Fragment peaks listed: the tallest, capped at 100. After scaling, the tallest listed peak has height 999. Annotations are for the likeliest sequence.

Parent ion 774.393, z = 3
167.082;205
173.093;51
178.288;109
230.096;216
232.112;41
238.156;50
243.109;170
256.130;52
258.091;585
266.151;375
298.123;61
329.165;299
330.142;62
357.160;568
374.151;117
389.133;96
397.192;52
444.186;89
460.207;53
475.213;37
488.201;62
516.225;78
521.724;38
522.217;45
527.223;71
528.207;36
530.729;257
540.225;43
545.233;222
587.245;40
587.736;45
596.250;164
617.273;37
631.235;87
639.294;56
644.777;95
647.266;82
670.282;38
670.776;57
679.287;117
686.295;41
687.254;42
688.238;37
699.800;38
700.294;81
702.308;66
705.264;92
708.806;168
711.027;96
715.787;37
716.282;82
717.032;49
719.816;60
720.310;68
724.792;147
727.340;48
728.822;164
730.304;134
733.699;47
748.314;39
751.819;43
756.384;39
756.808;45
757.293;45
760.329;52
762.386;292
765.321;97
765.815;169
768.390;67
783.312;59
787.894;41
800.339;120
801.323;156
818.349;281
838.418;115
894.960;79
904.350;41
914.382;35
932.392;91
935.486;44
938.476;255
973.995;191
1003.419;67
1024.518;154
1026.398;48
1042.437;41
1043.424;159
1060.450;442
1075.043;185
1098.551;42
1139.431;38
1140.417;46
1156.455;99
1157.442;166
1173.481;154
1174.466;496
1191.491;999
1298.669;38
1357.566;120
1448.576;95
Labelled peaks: 938.476 -> y16^2 | 973.995 -> y17^2 | 1075.043 -> y19^2 | 1024.518 -> y18^2 | 838.418 -> y14^2 | 894.960 -> y15^2 | 768.390 -> precursor-H2O^3 | 256.130 -> b3-H2O | 173.093 -> b2 | 717.032 -> y19^3 | 935.486 -> y8 | 1098.551 -> y9 | 787.894 -> y13^2 | 1298.669 -> y11
Best hit: ATTTASLTFESLYGTHHGWLK
Confidence in the match: fairly confident
Modified residues: none
Formula: C106H157N27O32
Calculated monoisotopic mass: 2320.1488 Da
Intensity explained: 11%
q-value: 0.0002
Source protein: Ferric citrate uptake sigma factor FecI (fecI, P23484)
Protein's organism: Escherichia coli
Stretches of unproven order: A1-T2, F9-E10, S11-L12, G14-K21

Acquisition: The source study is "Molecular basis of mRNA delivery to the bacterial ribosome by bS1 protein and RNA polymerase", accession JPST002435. In terms of species, the sample is from Escherichia coli. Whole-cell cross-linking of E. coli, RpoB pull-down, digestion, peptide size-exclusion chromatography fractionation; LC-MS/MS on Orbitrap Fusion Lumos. Experimental condition: fraction: peptide SEC fraction 9. The digest was prepared with trypsin. Acquired on Orbitrap Fusion Lumos with HCD.